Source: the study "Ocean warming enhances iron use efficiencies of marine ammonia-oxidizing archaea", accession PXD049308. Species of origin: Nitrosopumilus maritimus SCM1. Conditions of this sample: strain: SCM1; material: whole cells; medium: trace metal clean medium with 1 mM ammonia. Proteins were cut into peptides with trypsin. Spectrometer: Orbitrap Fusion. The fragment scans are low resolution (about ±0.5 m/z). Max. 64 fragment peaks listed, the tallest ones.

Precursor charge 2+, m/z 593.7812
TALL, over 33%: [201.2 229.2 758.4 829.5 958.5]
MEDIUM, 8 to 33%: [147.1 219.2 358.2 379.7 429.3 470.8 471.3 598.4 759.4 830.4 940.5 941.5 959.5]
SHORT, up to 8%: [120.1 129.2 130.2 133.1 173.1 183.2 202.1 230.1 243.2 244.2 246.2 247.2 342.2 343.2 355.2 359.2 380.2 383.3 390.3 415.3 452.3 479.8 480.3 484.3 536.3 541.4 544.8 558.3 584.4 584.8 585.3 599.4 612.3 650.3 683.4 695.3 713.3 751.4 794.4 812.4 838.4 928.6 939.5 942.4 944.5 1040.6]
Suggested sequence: DIEAC(+57.02)GGTHVK (confidence 0.99)
Modifications: carbamidomethylation on C5 | Molecular formula: C48H79N15O18S | Observed mass: 1185.548 Da | Order not fixed by the main ion series: none
Explained peaks: {"129.2": "y1-H2O", "147.1": "y1", "201.2": "a2", "229.2": "b2", "246.2": "y2", "358.2": "b3", "359.2": "b3 isotope", "379.7": "y7++", "383.3": "y3", "415.3": "y8++", "429.3": "b4", "470.8": "y9-H2O++", "479.8": "y9++", "484.3": "y4", "536.3": "y10++", "541.4": "y5", "584.8": "prec-H2O++", "598.4": "y6", "599.4": "y6 isotope", "758.4": "y7", "759.4": "y7 isotope", "812.4": "y8-NH3", "829.5": "y8", "830.4": "y8 isotope", "940.5": "y9-H2O", "958.5": "y9", "959.5": "y9 isotope", "1040.6": "b10"}